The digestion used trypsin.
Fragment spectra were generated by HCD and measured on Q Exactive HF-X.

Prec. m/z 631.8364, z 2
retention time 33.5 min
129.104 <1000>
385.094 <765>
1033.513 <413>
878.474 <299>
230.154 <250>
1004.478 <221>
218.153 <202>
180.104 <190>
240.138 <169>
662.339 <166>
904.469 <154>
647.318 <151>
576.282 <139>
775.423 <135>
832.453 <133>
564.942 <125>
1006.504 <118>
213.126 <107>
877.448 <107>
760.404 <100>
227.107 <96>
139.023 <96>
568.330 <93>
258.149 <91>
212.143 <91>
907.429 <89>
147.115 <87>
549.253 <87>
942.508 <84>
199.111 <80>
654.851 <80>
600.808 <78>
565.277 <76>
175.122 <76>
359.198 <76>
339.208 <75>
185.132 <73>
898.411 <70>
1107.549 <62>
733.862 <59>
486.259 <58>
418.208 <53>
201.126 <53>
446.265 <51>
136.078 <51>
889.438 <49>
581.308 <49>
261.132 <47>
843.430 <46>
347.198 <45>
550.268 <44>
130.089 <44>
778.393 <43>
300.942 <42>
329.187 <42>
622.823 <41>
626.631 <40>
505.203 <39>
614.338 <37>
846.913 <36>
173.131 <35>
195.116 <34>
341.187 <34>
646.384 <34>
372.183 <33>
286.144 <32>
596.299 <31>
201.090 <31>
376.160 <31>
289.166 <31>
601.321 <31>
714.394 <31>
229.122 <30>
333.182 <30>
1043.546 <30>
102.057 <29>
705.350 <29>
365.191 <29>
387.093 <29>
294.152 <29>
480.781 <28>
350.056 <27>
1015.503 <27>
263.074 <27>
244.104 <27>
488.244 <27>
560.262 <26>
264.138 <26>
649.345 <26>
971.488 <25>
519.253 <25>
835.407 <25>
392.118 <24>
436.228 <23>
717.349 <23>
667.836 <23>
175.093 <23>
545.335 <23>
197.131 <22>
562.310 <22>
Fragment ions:
y1: 175.122
y3: 418.208
y4: 549.253
y5: 662.339
y6: 775.423
y7: 904.469
y8: 1033.513
y9++: 581.308
b2: 230.154
b3: 359.198
b4: 488.244
y8-H2O: 1015.503
b2-H2O: 212.143
b2-NH3: 213.126
b3-H2O: 341.187
parent-H2O++: 622.823
internal EEI: 372.183
immonium E: 102.057
Likeliest peptide: TKEEILMNER [99%]
Modified residues: none; Theoretical neutral mass: 1261.6336 Da; Mass error: +19.5 ppm; Explained intensity: 21%; Cleavages seen: 8 of 9; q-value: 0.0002; Neutral mass: 1261.658 Da
Probably co-isolated: LM[Oxidation]DELAGTENR, 2+, precursor 632.81. Ions: b2 261.132, y2 289.166, b3 376.160, b4 505.203, y5 576.282, y6 647.318, y7 760.404, y9 1004.478